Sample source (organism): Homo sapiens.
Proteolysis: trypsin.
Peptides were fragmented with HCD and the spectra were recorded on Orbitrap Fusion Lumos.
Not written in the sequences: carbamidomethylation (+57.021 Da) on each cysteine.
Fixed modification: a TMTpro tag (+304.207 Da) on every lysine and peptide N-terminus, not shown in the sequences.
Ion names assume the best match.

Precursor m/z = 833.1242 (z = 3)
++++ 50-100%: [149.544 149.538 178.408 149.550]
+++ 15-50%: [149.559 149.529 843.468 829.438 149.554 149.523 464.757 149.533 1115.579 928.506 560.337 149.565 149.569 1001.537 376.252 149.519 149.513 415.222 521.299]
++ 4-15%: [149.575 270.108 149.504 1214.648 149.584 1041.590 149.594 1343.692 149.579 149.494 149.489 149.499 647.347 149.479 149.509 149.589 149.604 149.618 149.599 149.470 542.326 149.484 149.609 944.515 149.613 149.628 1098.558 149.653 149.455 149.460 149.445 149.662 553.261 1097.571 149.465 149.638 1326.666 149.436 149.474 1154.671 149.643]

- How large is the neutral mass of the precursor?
  From (m/z − 1.00728) × 3 we get 2496.351 Da.

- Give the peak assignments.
  y6 (647.347) | y8 +PV (843.468) | y9 +T (944.515) | y10 +G (1001.537) | y11 +N (1115.579) | y12 +V (1214.648) | y13 +E (1343.692) | b1 +A (376.252) | b3 +PS (560.337) | b6 +PGD (829.438) | b7 +V (928.506) | b8 +L (1041.590) | b9 +L (1154.671) | y11-18 (1097.571) | y11-17 (1098.558) | y13-17 (1326.666) | b3-18 (542.326) | internal-PGD (270.108) | internal-PSPGDV (553.261)

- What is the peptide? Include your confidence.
  APSPGDVLLEVNGTPVSGLTNR
Est. probability: 0.99

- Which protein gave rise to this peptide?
  Membrane-associated guanylate kinase, WW and PDZ domain-containing protein 3 (MAGI3, Q5TCQ9), residues 64 to 85.

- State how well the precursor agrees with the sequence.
  Taking 833.1242 as the calculated m/z, the error equals 0.0 ppm.

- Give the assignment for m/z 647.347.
  The identity of the m/z 647.347 peak is y6: the last 6 residues (SGLTNR), charge 1+.